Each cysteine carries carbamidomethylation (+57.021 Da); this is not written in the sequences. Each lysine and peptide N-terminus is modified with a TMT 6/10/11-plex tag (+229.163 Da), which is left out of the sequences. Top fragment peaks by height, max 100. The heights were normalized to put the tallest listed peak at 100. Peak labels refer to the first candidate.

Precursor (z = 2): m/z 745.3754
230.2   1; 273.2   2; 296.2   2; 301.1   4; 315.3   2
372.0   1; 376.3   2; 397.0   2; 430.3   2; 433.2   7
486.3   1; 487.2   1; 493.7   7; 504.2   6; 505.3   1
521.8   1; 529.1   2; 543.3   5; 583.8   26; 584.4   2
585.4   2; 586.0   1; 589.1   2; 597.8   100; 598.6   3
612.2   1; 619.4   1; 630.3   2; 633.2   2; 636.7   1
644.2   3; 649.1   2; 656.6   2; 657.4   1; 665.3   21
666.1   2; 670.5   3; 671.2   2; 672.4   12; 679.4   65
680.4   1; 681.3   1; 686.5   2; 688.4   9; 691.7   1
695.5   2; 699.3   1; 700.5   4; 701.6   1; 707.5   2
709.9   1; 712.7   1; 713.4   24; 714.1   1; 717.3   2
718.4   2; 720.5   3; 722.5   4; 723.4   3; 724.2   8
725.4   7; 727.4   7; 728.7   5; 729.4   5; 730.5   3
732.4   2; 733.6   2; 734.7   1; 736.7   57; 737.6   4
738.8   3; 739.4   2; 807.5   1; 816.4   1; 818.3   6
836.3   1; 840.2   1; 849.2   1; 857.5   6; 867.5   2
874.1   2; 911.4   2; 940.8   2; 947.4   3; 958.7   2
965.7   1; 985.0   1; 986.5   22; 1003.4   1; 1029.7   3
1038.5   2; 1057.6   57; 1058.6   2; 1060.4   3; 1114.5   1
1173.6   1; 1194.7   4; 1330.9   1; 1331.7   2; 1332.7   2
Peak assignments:
296.2 y2 +YN
433.2 y3 +H
504.2 y4 +A
633.2 y5 +E
818.3 y7 +GQ
947.4 y8 +E
1060.4 y9 +L
430.3 b2 +SL
543.3 b3 +L
672.4 b4 +E
729.4 b5 +G
857.5 b6 +Q
986.5 b7 +E
1057.6 b8 +A
1194.7 b9 +H
597.8 b9++
679.4 b10++ +Y
736.7 prec-H2O++
505.3 y4 M+1
730.5 b5 M+1
1058.6 b8 M+1
Matches: {"SLLEGQEAHYN": "99%"}
Mods: only the fixed ones
Calculated mass: 1488.7412 Da
Matched intensity: 60%
Backbone bonds with an ion: 9 of 10
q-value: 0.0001
Cleavage: one end was not made by the enzyme

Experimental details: The sample originates from Rattus norvegicus. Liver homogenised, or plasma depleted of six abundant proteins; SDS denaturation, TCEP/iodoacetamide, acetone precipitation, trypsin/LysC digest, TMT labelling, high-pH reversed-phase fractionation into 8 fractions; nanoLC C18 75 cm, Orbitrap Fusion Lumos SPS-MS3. Sample conditions: strain: Han Wistar (RjHan:WI); time: 12 weeks on diet; diet: CDAA and CSAA animals mixed in one TMT plex. Digestion was done with trypsin. Fragmentation: CID; instrument: Orbitrap Fusion Lumos. Low-resolution MS/MS; allow 0.5 m/z on fragment masses.